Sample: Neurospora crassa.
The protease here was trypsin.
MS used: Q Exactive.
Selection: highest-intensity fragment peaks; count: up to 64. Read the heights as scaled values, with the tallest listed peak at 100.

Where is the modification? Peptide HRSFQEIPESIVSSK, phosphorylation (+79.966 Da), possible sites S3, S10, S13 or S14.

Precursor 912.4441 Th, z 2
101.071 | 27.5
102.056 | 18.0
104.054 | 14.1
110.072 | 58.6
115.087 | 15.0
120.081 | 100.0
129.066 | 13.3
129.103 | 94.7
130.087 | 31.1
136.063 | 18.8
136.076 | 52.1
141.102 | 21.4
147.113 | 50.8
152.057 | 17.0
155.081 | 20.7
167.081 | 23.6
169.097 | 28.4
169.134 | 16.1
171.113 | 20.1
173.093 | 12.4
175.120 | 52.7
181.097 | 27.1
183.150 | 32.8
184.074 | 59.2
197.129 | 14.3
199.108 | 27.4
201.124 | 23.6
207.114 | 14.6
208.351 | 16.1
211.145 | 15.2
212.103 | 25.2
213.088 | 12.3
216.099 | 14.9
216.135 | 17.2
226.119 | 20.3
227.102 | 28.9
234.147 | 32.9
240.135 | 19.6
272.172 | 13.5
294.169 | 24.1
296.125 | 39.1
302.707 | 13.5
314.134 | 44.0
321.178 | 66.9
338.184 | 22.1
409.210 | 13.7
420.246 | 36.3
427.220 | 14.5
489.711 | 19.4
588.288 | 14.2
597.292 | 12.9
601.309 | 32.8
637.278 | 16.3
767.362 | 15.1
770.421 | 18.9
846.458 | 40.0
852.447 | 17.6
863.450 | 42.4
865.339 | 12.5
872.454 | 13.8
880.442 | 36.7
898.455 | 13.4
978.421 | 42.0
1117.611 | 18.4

Site assignment: S3 (HRS[+79.9663]FQEIPESIVSSK). When tested against b7++ at 489.711, y8+ at 846.458 and b7+ at 978.421, the placement at S3 holds and the placement at S10 does not. On the basis of y3+ at 321.178, y8+ at 846.458 and b7+ at 978.421, the site that fits is S3, not S13. What is seen for y3+ at 321.178, y8+ at 846.458 and b7+ at 978.421 fits S3 and does not fit S14.

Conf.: 0.90
Peak identities: {"imm Q": 101.071, "imm E": 102.056, "imm H": 110.072, "imm F": 120.081, "y1-H2O+": 129.103, "y1-NH3+": 130.087, "y1+": 147.113, "y2-H2O+": 216.135, "y2+": 234.147, "b2+": 294.169, "int(PES-H2O)": 296.125, "int(PES)": 314.134, "y3+": 321.178, "y4+": 420.246, "int(IPES)": 427.220, "b7++": 489.711, "b10-H3PO4++": 597.292, "b10-H2O++": 637.278, "b6-H3PO4+": 767.362, "y8+": 846.458, "precursor-H3PO4++": 863.450, "b6+": 865.339, "b7-H3PO4+": 880.442, "b7+": 978.421}